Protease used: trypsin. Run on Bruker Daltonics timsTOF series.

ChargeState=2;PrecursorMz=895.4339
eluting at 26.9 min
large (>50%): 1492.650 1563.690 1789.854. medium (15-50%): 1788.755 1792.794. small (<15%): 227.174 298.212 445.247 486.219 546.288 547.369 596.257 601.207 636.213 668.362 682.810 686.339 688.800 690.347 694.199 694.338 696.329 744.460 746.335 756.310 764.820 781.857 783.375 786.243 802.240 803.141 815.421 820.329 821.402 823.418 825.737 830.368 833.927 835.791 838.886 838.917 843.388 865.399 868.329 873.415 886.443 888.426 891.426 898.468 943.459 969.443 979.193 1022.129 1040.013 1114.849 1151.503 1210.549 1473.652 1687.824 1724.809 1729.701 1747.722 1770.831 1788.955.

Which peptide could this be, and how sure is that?
* IIAPEGSDN(deam)AFQTSNPK (prob. 0.85)
* IIAPEGSDNAFQTSNPK via the M+1 peak (prob. 0.05)
Either deamidation, or the instrument picked a heavier isotope.

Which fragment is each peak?
227.174 is b2; 298.212 is b3; 445.247 is y4; 546.288 is y5; 596.257 is y11-18(2+); 601.207 is internal PEGSDN(deam); 668.362 is b7; 783.375 is b8; 821.402 is y7; 830.368 is y16-17(2+); 838.886 is y16(2+); 886.443 is parent-18(2+); 969.443 is b10; 1492.650 is y14; 1563.690 is y15; 1789.854 is parent

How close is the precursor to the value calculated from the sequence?
The theoretical value, m/z 895.4338, yields a relative error of +0.1 ppm.

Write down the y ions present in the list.
y4, y5, y7, y14, y15 and y16.